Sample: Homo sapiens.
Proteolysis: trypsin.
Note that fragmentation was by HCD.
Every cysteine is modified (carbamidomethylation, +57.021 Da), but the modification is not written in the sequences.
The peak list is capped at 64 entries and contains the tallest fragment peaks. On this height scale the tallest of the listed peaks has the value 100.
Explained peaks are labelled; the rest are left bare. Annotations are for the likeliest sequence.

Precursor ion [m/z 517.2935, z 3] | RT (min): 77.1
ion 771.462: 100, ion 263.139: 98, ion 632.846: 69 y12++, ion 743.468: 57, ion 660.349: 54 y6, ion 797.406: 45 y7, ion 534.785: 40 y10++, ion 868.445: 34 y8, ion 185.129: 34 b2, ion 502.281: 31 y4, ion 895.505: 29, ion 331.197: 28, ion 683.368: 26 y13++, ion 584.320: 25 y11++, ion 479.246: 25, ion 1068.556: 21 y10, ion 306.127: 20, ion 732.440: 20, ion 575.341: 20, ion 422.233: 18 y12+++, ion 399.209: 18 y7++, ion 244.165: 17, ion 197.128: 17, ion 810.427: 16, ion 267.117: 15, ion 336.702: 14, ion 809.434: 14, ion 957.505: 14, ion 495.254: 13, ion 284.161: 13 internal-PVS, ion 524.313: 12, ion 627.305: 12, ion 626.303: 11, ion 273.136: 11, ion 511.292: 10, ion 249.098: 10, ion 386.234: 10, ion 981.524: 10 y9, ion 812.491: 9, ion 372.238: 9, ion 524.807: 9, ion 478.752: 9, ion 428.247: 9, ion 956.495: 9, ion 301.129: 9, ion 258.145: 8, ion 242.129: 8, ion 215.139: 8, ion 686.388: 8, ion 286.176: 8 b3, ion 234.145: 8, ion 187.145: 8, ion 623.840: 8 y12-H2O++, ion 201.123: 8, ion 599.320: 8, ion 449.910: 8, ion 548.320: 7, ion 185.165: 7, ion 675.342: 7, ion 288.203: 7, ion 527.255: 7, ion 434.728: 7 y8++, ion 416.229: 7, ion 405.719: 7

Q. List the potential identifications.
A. ALTPVSIAHGTPVMR - very high